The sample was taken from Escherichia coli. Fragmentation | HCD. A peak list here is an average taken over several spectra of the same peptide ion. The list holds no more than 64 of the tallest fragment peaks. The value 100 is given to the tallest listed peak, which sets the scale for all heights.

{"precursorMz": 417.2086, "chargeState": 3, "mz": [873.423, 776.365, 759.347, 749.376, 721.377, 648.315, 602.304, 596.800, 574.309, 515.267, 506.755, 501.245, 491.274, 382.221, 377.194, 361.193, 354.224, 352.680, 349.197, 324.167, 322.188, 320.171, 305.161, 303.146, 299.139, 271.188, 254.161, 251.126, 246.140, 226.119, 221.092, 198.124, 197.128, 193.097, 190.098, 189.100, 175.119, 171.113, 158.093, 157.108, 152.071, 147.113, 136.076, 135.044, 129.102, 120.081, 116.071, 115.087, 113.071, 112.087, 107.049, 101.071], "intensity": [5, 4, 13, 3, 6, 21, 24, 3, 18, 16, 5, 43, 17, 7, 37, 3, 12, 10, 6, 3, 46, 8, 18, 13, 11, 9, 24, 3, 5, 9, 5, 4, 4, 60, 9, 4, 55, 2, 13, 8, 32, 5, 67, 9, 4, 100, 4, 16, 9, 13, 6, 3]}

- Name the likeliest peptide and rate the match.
  GYRPQFY[+15.9949]FR - 99%

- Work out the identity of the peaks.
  {"immonium Q": 101.071, "immonium R-NH3": 112.087, "immonium F": 120.081, "immonium Y": 136.076, "y1-H2O": 157.108, "y1-NH3": 158.093, "y1": 175.119, "b3++": 189.100, "a2": 193.097, "internal PQ-CO": 198.124, "b2": 221.092, "internal PQ": 226.119, "y3++": 251.126, "internal RP": 254.161, "y2-NH3": 305.161, "internal YR": 320.171, "y2": 322.188, "a3": 349.197, "b3": 377.194, "internal RPQ": 382.221, "y3": 501.245, "y7-NH3++": 506.755, "y7++": 515.267, "a5": 574.309, "y8++": 596.800, "b5": 602.304, "y4": 648.315, "a6": 721.377, "b6": 749.376, "y5-NH3": 759.347, "y5": 776.365, "y6": 873.423}